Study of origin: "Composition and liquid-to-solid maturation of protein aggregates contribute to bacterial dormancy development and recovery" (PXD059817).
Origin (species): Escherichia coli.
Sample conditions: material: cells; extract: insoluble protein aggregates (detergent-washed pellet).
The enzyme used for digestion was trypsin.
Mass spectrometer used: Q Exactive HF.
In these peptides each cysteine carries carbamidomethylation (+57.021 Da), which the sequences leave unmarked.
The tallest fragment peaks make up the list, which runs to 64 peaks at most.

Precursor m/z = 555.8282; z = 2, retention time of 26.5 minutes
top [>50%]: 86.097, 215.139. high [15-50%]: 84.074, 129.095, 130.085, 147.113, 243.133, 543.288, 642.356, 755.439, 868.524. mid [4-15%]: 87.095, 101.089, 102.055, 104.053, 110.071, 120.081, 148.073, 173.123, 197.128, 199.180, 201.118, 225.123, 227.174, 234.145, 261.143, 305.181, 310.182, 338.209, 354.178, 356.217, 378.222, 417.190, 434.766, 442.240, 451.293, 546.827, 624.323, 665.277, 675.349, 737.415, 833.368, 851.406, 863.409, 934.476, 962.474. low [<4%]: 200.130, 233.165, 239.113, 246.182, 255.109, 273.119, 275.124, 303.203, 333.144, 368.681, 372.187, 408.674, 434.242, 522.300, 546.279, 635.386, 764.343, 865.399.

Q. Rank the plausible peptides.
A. EILLVTHASK - 0.99

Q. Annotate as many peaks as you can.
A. 86.097 imm(L/I) | 215.139 a(2) | 147.113 y(1) | 243.133 b(2) | 642.356 y(6) | 130.085 y(1)-NH3 | 755.439 y(7) | 868.524 y(8) | 543.288 y(5) | 356.217 b(3) | 434.766 y(8)++ | 546.827 p-H2O++ | 199.180 internal-IL-CO | 338.209 b(3)-H2O | 227.174 internal-IL | 442.240 y(4) | 225.123 b(2)-H2O | 102.055 a(1) | 378.222 y(7)++ | 234.145 y(2) | 305.181 y(3) | 110.071 imm(H) | 451.293 b(4)-H2O | 239.113 internal-TH

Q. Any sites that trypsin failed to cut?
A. No.

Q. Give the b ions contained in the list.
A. b2 and b3.